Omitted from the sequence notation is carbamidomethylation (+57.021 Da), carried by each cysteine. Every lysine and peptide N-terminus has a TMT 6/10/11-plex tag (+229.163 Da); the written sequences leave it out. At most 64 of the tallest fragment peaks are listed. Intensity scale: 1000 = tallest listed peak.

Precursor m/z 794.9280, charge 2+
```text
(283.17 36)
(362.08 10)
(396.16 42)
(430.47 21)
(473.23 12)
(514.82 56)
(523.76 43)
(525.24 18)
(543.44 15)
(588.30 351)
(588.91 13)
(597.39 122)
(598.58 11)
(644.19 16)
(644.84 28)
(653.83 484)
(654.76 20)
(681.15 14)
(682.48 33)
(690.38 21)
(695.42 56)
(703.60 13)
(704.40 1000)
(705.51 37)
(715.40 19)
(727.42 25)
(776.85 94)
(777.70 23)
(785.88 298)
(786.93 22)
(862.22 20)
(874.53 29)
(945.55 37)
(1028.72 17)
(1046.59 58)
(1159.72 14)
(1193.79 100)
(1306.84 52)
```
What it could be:
1. SLPAEFATFLTY, very high, 99%
Modified residues: only the fixed ones | Chemical formula: C74[13C]4H114N13[15N]O21 | Theoretical neutral mass: 1587.8388 Da | Cleavages seen: 7 of 11 | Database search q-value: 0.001 | Taxon: Paratrimastix pyriformis | Neutral mass: 1587.841 Da | Peptide ends: one end was not made by the enzyme | Order not fixed by the main ion series: S1-L2, P3-E5, T11-Y12
Identified fragments: 283.17 [y2]; 396.16 [y3]; 430.47 [b2]; 727.42 [b5]; 785.88 [parent-H2O^2]; 874.53 [b6]; 945.55 [b7]; 1046.59 [b8]; 1193.79 [b9]; 1306.84 [b10]

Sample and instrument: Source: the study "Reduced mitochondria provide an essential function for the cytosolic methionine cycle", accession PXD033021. This sample is of Paratrimastix pyriformis origin. Digestion enzyme: trypsin. Mass spectrometer Orbitrap Fusion, fragmentation CID. Fragment m/z values are accurate only to about 0.5.